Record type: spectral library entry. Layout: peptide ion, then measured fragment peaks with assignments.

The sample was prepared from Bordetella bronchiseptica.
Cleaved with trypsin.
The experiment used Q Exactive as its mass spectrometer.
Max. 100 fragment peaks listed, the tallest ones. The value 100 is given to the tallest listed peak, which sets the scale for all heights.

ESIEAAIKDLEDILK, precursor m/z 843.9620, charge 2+
```text
147.113 : 100 "y1"
129.102 : 97 "y1-H2O"
260.197 : 69 "y2"
312.156 : 66 "b3-H2O"
130.086 : 55 "y1-NH3"
973.557 : 49 "y8"
217.082 : 49 "b2"
714.367 : 47 "b7"
601.282 : 38 "b6"
1157.680 : 36 "y10"
199.072 : 34 "b2-H2O"
243.134 : 34 "IE internal"
1086.641 : 34 "y9"
201.124 : 32 "SI internal"
1228.718 : 30 "y11"
512.234 : 30 "b5-H2O"
608.306 : 29
583.271 : 29 "b6-H2O"
1314.648 : 28 "b12"
827.452 : 27 "y7-H2O"
102.055 : 26 "a1"
330.166 : 25 "b3"
1357.758 : 24 "y12"
280.166 : 23
201.087 : 22 "EA internal"
373.281 : 22 "y3"
173.129 : 22 "SI-CO internal"
544.311 : 21
441.199 : 21 "b4-H2O"
272.125 : 21 "EAA internal"
258.108 : 20
488.309 : 20 "y4"
730.436 : 18 "y6"
189.087 : 18 "a2"
459.209 : 18 "b4"
314.170 : 18 "IEA internal"
294.145 : 17
997.598 : 17
284.161 : 16
242.186 : 16 "y2-H2O"
395.195 : 16
454.230 : 15
383.193 : 15
357.214 : 15 "IKD internal"
358.161 : 14 "DLE internal"
856.441 : 14
120.081 : 14
298.176 : 14
696.356 : 14 "b7-H2O"
229.118 : 13 "DL internal"
183.150 : 13
171.113 : 13
385.208 : 13 "IEAA internal"
797.480 : 13
834.958 : 12 "prec-H2O 2+"
211.144 : 12
758.437 : 12
266.150 : 12
785.403 : 12
985.484 : 12
171.077 : 11
822.434 : 11
1070.577 : 11 "b10"
401.206 : 11 "SIEA internal"
110.072 : 11
721.397 : 11
951.484 : 11
679.382 : 11 "y12 2+"
248.161 : 11
682.451 : 10
530.247 : 10 "b5"
472.240 : 10
331.199 : 10
614.862 : 10 "y11 2+"
617.348 : 10 "y5"
957.484 : 10 "b9"
569.369 : 10
473.189 : 10 "DLED internal"
896.552 : 10
226.118 : 10
143.118 : 10
244.130 : 9 "KD internal"
215.139 : 9 "IE-CO internal"
270.108 : 9
411.187 : 9
1121.593 : 9
487.284 : 9 "y8 2+"
399.152 : 9
468.210 : 9
586.270 : 9
1296.637 : 9 "b12-H2O"
551.287 : 9
456.282 : 9
199.180 : 9
282.145 : 9
887.480 : 9
898.504 : 8
870.473 : 8
1057.581 : 8
1006.492 : 8
```
Match confidence: 99%